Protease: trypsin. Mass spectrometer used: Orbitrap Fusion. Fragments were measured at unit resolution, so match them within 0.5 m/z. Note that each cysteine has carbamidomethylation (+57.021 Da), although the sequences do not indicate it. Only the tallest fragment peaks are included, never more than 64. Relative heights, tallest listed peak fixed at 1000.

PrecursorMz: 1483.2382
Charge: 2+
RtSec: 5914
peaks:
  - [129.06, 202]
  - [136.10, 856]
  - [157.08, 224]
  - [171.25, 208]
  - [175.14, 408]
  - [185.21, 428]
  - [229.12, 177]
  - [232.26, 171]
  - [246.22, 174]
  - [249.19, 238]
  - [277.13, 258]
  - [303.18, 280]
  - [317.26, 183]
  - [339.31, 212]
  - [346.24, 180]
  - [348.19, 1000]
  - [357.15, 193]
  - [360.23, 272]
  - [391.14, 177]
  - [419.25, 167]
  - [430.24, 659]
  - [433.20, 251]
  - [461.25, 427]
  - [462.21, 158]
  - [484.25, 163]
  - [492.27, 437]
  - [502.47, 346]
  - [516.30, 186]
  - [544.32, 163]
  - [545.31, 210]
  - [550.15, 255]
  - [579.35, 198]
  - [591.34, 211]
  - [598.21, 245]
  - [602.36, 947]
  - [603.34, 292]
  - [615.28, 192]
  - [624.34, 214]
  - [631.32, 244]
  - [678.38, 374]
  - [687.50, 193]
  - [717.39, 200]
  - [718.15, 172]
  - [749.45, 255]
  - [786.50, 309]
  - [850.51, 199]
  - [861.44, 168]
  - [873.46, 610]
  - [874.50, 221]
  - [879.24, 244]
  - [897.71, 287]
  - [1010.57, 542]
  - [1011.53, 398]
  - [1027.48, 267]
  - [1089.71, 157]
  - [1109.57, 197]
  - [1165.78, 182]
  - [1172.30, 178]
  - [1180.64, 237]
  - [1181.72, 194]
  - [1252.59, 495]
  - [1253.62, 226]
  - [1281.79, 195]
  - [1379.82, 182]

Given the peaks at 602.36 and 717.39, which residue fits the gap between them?
Between the peaks lies a gap of 115.03, matching aspartate (D), for which the residue mass is 115.03.

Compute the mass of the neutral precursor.
A neutral mass of 2964.462 Da follows from (m/z − 1.00728) × 2.

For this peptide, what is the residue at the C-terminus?
Arginine (R).

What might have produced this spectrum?
AIYLYTATFQDAEVAQAVHGVDGDLAAR (99%)

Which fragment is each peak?
immonium Y 136.10
y1-H2O or a2 157.08
y1 175.14
b2 185.21
y2-NH3 229.12
y2 246.22
y3 317.26
b3 348.19
y4 430.24
b4 461.25
b4 isotope 462.21
y5 545.31
y6 602.36
y6 isotope 603.34
b5 624.34
y7 717.39
y9 873.46
y9 isotope 874.50
y18++ 897.71
y10 1010.57
y10 isotope 1011.53
y11 1109.57
y12 1180.64
y12 isotope 1181.72
y14 1379.82

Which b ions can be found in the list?
b2, b3, b4 and b5.

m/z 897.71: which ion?
The peak at m/z 897.71 belongs to y18++, i.e. the last 18 residues (DAEVAQAVHGVDGDLAAR), charge 2+.

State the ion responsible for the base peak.
mz=348.19; ion=b3; description=the first 3 residues (AIY), charge 1+

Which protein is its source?
Broad-specificity linear acyl-CoA dehydrogenase FadE5 (fadE5, Q3L887), residues 367 to 394.